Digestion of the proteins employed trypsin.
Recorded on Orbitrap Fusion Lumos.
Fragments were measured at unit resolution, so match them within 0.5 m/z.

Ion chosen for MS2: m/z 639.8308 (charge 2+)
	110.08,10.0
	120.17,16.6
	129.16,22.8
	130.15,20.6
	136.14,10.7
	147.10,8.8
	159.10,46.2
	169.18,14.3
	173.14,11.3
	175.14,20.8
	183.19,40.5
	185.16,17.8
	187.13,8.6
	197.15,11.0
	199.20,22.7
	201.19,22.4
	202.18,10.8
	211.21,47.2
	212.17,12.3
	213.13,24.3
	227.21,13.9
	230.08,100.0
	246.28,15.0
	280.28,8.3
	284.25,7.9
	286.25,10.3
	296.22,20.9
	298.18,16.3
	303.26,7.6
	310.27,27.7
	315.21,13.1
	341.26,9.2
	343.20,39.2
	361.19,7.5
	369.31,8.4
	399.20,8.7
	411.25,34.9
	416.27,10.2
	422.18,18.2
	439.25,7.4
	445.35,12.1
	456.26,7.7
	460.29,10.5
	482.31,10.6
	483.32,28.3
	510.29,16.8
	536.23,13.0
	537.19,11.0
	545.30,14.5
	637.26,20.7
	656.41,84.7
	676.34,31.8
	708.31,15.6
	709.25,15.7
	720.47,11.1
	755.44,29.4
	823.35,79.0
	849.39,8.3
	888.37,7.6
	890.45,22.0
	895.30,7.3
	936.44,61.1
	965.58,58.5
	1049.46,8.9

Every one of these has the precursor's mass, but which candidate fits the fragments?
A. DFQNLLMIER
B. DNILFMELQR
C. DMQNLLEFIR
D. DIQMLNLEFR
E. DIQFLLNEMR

It is B, DNILFMELQR. The matched b and y ions number 2 for A, 11 for B, 1 for C, 1 for D and 1 for E.

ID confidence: 0.99
Marked peaks: {"F immonium": 120.17, "y1": 175.14, "b2-NH3": 213.13, "b2": 230.08, "y2": 303.26, "a3": 315.21, "b3": 343.20, "y3-NH3": 399.20, "y3": 416.27, "b4-NH3": 439.25, "b4": 456.26, "y4": 545.30, "y5": 676.34, "y6": 823.35, "y7": 936.44, "y8": 1049.46}